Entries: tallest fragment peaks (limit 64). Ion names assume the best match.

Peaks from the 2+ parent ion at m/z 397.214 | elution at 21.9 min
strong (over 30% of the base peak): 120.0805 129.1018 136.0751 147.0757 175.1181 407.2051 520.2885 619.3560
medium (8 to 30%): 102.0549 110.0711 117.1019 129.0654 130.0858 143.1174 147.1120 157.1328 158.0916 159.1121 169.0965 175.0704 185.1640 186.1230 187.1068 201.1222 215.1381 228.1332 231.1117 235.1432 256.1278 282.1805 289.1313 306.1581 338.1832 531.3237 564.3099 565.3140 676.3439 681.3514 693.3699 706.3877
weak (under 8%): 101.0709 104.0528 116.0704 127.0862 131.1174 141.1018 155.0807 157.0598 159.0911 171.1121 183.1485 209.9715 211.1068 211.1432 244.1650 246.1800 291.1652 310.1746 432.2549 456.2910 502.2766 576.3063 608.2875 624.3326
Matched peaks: y1 = 175.1181; y2 = 306.1581; y3 = 407.2051; y4 = 520.2885; y5 = 619.3560; y6 = 706.3877; b2 = 175.0704; y1-NH3 = 158.0916; y2-NH3 = 289.1313; y4-H2O = 502.2766; b2-H2O = 157.0598; b3-H2O = 256.1278; a2 = 147.0757; imm(M) = 104.0528
Proposed peptide: SSVLTMR
Match confidence: near certain
Bonds covered: 6 of 6
Protein match: UPF0577 protein KIAA1324-like (LOC116295656, A0A6P8HVN7)
Location: 154-160
Measured neutral mass: 792.413 Da

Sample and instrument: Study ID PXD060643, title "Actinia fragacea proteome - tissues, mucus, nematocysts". The sample was sourced from Actinia fragacea. Experimental condition: extract: SDT buffer protein extract, trypsin digest. Digestion enzyme: trypsin. The measurements used Q Exactive HF as the mass spectrometer and HCD for fragmentation.